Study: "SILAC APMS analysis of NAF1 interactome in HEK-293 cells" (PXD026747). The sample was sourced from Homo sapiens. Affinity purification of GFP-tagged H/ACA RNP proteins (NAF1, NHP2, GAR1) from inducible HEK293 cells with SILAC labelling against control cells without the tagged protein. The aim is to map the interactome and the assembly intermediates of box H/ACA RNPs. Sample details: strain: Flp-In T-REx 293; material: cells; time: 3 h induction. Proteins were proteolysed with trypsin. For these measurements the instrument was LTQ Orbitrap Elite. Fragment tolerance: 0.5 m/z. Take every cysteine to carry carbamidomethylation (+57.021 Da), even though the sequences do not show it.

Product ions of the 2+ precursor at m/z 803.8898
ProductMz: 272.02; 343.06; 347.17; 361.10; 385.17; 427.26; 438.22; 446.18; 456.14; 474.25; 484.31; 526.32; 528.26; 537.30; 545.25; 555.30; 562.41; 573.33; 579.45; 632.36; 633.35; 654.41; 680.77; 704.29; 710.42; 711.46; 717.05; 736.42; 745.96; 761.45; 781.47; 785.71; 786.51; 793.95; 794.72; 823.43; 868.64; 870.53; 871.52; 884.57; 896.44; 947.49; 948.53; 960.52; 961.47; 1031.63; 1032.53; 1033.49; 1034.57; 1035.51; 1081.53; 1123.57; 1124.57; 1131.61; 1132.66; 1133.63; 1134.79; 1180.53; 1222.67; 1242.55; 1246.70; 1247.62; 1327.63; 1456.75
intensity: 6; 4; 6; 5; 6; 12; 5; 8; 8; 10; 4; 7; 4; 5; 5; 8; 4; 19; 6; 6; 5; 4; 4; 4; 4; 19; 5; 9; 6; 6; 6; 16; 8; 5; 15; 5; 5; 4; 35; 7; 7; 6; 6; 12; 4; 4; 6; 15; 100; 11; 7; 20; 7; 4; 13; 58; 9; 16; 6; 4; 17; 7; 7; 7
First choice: SSGEIVYCGQVFEK(+4.03) [firm, 99%]
Theoretical neutral mass: 1605.7647 Da
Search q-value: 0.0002
Taxon: Homo sapiens
Observed mass: 1605.765 Da
Assignments: y3 427.26, y4 526.32, y5 654.41, y6 711.46, y7 871.52, y8 1034.57, y9 1133.63, y10 1246.70, y12++ 717.05, b4 361.10, b5 474.25, b6 573.33, b7 736.42, b8 896.44, b10 1081.53, b11 1180.53, b12 1327.63, b13 1456.75, b6-H2O 555.30, a5 446.18, precursor-H2O++ 794.72, y8 isotope 1035.51, y9 isotope 1134.79, y10 isotope 1247.62